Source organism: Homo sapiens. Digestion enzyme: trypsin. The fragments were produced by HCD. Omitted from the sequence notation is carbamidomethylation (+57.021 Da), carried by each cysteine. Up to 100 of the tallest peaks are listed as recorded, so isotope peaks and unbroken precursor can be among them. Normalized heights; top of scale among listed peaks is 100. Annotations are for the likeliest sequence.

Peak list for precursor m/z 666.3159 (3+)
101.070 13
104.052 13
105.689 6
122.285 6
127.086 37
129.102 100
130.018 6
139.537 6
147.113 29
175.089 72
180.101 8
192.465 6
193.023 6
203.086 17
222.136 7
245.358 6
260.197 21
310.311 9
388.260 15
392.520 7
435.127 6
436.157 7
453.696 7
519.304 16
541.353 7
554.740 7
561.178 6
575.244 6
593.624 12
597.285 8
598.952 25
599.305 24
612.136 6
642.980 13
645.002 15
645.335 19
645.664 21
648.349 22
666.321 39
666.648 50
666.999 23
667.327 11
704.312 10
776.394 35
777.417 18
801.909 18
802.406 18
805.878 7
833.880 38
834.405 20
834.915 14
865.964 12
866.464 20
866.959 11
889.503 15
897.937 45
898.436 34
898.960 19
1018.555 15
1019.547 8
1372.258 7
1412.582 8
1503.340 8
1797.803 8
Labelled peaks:
101.070,imm Q
104.052,imm M
129.102,y1-H2O
147.113,y1
175.089,a2
203.086,b2
260.197,y2
388.260,y3
519.304,y4
554.740,b9 2+
575.244,b5
648.349,y5
666.321,p 3+
776.394,y6
833.880,y13 2+
897.937,y14 2+
898.436,y14 2+ 13C
First choice: AMKDEEKM(+15.99)EIQEMQLK - weak, 50%; or AMKDEEKM(+15.99)ELQEMQLK - weak, 50%
Precursor neutral mass: 1995.926 Da